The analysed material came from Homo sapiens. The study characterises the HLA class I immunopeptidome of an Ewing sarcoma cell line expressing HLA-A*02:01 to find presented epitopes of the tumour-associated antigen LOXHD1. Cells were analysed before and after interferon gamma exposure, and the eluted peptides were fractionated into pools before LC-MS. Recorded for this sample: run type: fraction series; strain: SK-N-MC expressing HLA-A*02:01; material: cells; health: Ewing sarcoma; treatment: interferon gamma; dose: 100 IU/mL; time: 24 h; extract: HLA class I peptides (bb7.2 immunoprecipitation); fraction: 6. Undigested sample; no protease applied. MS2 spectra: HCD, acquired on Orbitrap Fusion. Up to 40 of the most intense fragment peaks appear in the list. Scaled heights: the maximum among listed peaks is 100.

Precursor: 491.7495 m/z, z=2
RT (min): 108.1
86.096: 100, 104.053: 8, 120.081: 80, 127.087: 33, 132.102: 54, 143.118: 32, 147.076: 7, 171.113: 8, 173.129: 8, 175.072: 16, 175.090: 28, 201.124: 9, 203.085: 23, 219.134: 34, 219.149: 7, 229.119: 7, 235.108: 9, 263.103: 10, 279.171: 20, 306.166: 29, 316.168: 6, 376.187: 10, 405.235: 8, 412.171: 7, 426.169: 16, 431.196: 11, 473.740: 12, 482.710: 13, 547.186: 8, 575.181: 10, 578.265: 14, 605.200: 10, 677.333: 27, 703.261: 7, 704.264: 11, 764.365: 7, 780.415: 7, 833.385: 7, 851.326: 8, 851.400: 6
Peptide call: AMLDFVSSL
Reliability: very high
PTMs: none; Backbone bonds with an ion: 7 of 8; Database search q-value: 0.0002; Organism: Homo sapiens; Neutral mass: 981.484 Da
Annotated peaks: 132.102 = y1 +L; 219.134 = y2 +S; 306.166 = y3 +S; 405.235 = y4 +V; 780.415 = y7 +LDF; 203.085 = b2 +AM; 316.168 = b3 +L; 431.196 = b4 +D; 578.265 = b5 +F; 677.333 = b6 +V; 764.365 = b7 +S; 851.400 = b8 +S; 201.124 = y2-H2O; 833.385 = b8-H2O; 175.090 = a2; 147.076 = int SS-CO; 175.072 = int SS; 229.119 = int LD; 235.108 = int DF-CO; 263.103 = int DF; 376.187 = int LDF; 86.096 = imm L/I; 104.053 = imm M; 120.081 = imm F